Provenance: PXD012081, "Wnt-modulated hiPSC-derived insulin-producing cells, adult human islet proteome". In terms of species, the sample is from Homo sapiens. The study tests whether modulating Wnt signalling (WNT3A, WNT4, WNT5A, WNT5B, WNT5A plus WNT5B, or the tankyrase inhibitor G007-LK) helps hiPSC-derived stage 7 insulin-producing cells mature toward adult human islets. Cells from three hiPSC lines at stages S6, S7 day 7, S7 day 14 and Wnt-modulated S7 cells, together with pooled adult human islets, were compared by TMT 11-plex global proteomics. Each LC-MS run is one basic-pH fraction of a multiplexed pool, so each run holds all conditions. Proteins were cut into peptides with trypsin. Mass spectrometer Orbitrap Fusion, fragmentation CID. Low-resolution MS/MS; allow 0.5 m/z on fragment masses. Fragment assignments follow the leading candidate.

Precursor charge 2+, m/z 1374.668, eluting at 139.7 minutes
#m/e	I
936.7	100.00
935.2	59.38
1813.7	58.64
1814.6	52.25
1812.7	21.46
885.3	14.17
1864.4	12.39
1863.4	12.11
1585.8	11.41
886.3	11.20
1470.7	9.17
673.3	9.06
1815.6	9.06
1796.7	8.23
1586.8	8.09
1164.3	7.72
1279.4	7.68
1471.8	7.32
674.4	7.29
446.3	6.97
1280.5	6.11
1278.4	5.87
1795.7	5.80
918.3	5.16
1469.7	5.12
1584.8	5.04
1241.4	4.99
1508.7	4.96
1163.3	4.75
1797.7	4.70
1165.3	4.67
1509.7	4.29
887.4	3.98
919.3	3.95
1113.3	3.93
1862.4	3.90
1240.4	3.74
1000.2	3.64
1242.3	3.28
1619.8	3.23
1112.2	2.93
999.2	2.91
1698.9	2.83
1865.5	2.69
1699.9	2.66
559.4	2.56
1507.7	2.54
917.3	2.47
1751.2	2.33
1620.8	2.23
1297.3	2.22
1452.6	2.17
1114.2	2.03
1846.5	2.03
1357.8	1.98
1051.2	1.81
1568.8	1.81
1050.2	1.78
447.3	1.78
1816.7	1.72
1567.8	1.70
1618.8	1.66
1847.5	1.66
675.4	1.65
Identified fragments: 935.2: y8; 1163.3: y10; 1278.4: y11; 1507.7: y14; 1863.4: y17; 446.3: b2; 559.4: b3; 673.3: b4; 885.3: b6; 999.2: b7; 1241.4: b9; 1470.7: b12; 1585.8: b13; 1698.9: b14; 1813.7: b15; 917.3: y8-18; 918.3: y8-17; 1452.6: b12-18; 1795.7: b15-18; 1796.7: b15-17; 447.3: b2+i; 1242.3: b9+i; 1471.8: b12+i; 1586.8: b13+i; 1699.9: b14+i; 1797.7: b15-17+i; 1814.6: b15+i; 1864.4: y17+i
Sequences that fit:
  (tmt)-TDLNPDNLQ(deam)GGDDLDPNYVLSSR (long shot, 30%)
  (tmt)-TDLNPDN(deam)LQGGDDLDPNYVLSSR (long shot, 20%)
  (tmt)-TDLNPDNLQGGDDLDPN(deam)YVLSSR (long shot, 5%)
The peaks do not settle the modification site.